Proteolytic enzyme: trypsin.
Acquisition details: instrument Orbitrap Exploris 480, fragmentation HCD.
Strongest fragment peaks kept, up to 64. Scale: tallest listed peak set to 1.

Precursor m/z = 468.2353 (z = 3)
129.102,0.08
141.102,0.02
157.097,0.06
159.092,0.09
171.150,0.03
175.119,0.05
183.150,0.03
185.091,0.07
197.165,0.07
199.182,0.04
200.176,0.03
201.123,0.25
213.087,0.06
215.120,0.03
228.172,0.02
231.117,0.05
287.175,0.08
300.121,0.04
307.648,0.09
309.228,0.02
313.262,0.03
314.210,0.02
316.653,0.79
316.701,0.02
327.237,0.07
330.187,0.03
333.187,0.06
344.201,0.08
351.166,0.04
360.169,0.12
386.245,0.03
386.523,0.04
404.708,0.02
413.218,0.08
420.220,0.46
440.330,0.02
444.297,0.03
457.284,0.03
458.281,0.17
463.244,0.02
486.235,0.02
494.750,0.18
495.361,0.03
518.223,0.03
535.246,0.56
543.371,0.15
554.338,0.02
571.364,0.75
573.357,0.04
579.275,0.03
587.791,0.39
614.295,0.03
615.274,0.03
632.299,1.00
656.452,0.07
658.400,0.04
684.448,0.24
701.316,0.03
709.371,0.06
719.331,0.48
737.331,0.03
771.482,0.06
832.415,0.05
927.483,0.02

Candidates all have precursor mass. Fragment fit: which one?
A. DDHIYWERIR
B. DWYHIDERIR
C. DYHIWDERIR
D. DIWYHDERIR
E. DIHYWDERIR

D. For the b and y ions, the match counts are 4 for A, 4 for B, 4 for C, 7 for D and 5 for E.

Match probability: 0.99
Peak assignments: 175.119 -> y1; 444.297 -> y3; 573.357 -> y4; 287.175 -> y4++; 413.218 -> y6++; 494.750 -> y7++; 587.791 -> y8++; 404.708 -> y6-NH3++; 486.235 -> y7-NH3++; 579.275 -> y8-NH3++; 201.123 -> a2; 159.092 -> imm W
Likely also present: KVVMIISPDSTGR [z=3] - 228.172 -> b2; 327.237 -> b3; 333.187 -> y3; 420.220 -> y4; 458.281 -> b4; 535.246 -> y5; 571.364 -> b5; 632.299 -> y6; 684.448 -> b6; 719.331 -> y7; 771.482 -> b7; 832.415 -> y8